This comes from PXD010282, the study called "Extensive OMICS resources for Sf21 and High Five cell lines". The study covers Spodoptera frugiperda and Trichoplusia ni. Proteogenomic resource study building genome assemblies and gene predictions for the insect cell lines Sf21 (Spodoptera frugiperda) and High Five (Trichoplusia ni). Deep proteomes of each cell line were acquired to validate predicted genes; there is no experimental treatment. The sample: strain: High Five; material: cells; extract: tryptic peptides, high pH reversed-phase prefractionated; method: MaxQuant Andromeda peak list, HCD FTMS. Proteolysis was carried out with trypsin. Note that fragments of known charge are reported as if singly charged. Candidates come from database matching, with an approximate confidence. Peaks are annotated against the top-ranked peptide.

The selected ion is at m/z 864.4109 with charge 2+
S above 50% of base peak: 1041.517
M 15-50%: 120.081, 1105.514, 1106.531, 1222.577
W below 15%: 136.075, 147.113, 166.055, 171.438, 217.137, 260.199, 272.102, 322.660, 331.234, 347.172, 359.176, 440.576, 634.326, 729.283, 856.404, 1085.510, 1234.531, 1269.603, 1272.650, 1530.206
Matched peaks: y1 = 147.113, y2 = 260.199, y3 = 331.234, y9 = 1085.510, y10 = 1222.577, b3 = 359.176, b10 = 1234.531, a2 = 217.137, immonium F = 120.081, immonium Y = 136.075
Sequences that fit:
1. MLNFHDVDDFYALK [0.99]
PTMs: none | Formula: C80H114N18O23S | Theoretical neutral mass: 1726.8025 Da | Mass error: +2.7 ppm | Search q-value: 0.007 | Protein: Carboxylic ester hydrolase (LOC113492797, A0A7E5VDC0) | Protein positions: 254-267 | Protein's organism: Trichoplusia ni | Neutral mass: 1726.807 Da | Order taken from the database: M1-N3, D6-F10